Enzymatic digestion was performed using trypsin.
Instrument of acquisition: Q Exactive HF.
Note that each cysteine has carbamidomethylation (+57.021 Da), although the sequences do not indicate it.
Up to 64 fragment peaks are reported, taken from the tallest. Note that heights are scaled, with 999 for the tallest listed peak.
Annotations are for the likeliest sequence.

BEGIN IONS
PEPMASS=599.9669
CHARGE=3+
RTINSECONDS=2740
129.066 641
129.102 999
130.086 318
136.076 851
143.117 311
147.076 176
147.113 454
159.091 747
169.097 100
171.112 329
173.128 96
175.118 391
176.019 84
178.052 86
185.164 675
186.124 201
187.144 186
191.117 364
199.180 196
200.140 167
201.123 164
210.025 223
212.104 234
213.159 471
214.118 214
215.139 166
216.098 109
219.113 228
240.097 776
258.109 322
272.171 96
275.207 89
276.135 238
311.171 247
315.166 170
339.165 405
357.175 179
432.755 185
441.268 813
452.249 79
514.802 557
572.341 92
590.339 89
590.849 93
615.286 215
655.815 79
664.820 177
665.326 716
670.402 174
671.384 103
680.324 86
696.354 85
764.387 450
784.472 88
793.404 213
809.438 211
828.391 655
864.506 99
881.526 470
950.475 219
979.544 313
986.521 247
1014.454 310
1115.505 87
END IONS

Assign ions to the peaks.
147.113 (y1), 275.207 (y2), 665.326 (y6), 828.391 (y7), 1014.454 (y8), 1115.505 (y9), 615.286 (y10^2), 664.820 (y11^2), 258.109 (b2), 357.175 (b3), 129.102 (y1-H2O), 130.086 (y1-NH3), 764.387 (y7-CH4SO), 950.475 (y8-CH4SO), 655.815 (y11-H2O^2), 240.097 (b2-H2O), 339.165 (b3-H2O), 452.249 (b4-H2O), 315.166 (int(VNT)), 136.076 (immonium Y), 159.091 (immonium W)

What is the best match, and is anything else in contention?
EQVIVNTWYGGEM(ox)KK [99%]

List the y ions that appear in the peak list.
y1, y2, y6, y7, y8, y9, y10 and y11.

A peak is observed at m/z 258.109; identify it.
The peak at m/z 258.109 is assigned to b2, which represents the first 2 residues (EQ), charge 1+.

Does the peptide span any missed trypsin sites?
1 altogether: after K14.